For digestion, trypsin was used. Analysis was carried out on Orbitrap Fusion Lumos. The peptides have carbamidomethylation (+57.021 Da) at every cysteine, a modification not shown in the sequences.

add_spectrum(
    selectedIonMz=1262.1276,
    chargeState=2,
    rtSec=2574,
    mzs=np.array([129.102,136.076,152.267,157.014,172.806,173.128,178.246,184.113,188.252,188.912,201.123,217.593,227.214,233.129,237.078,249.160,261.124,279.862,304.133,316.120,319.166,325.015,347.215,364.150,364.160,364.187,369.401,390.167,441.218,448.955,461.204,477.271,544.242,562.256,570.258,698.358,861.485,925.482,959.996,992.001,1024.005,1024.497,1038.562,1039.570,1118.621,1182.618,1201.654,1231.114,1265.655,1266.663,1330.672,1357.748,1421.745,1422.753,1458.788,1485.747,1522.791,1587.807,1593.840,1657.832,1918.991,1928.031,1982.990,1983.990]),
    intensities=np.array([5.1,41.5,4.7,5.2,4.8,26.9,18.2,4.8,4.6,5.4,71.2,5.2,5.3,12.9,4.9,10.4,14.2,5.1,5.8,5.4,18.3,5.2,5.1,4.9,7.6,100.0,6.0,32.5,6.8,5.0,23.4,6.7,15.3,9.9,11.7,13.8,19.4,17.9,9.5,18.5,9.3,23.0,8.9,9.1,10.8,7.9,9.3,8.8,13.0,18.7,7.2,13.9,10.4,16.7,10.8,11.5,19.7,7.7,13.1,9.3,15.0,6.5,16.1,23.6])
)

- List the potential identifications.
  #1 TVYLPYEATGVM(ox)GSIGGIKEM(ox)FK, near certain

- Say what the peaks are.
  - y1-H2O, 129.102
- immonium Y, 136.076
- a2, 173.128
- b2, 201.123
- internal GVM(ox), 304.133
- internal YEA, 364.150
- b3, 364.187
- internal PYE, 390.167
- y3, 441.218
- internal PYEA, 461.204
- b4, 477.271
- y4, 570.258
- y5, 698.358
- y8-CH4SO, 861.485
- y8, 925.482
- y19-CH4SO++, 992.001
- y19++, 1024.005
- y9, 1038.562
- y9 isotope, 1039.570
- y11-CH4SO, 1118.621
- y11, 1182.618
- y12-CH4SO, 1265.655
- y12-CH4SO isotope, 1266.663
- y14-CH4SO, 1421.745
- y14-CH4SO isotope, 1422.753
- y14, 1485.747
- y15-CH4SO, 1522.791
- y16-CH4SO, 1593.840
- y16, 1657.832
- y19-CH4SO, 1982.990
- y19-CH4SO isotope, 1983.990

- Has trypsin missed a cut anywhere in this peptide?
  missed=1; after K19.